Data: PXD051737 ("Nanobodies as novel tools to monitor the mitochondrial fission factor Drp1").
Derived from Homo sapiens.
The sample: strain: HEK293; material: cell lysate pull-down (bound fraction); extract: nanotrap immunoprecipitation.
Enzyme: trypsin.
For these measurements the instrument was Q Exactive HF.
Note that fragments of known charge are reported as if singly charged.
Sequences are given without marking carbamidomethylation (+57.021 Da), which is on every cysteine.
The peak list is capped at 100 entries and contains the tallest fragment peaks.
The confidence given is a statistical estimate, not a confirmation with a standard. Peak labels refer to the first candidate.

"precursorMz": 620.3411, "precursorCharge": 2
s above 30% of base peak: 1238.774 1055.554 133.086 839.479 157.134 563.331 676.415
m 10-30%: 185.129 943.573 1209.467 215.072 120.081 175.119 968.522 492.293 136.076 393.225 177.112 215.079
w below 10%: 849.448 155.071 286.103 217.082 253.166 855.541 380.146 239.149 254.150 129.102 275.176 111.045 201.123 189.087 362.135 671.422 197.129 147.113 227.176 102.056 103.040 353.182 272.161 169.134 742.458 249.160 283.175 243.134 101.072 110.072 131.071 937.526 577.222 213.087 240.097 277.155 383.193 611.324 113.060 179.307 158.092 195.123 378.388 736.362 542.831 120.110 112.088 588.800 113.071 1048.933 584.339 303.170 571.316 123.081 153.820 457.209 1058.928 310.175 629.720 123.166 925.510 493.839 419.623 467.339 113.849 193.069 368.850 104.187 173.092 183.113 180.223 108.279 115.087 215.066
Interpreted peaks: y9 at 1055.554 | y7 at 839.479 | a2 at 157.134 | y5 at 563.331 | y6 at 676.415 | b2 at 185.129 | imm. F at 120.081 | y1 at 175.119 | y8 at 968.522 | y4 at 492.293 | imm. Y at 136.076 | y3 at 393.225 | internal SE at 217.082 | internal SEY at 380.146 | b3-H2O at 254.150 | internal LS at 201.123 | internal SE-CO at 189.087 | internal SEY-H2O at 362.135 | imm. E at 102.056 | b3 at 272.161 | internal YL-CO at 249.160 | internal YL at 277.155 | b4-H2O at 383.193 | y1-NH3 at 158.092 | imm. R-NH3 at 112.088 | internal LS-H2O at 183.113
Hits:
#1 ALSEYLAVFAR (99%)
Modified residues: none
Chemical formula: C58H90N14O16
Precursor mass error: +1.4 ppm
Matched intensity: 49%
Bonds covered: 8 of 10
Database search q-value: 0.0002
Source protein: Endoplasmic reticulum protein SC65 (P3H4, Q92791)
Precursor neutral mass: 1238.668 Da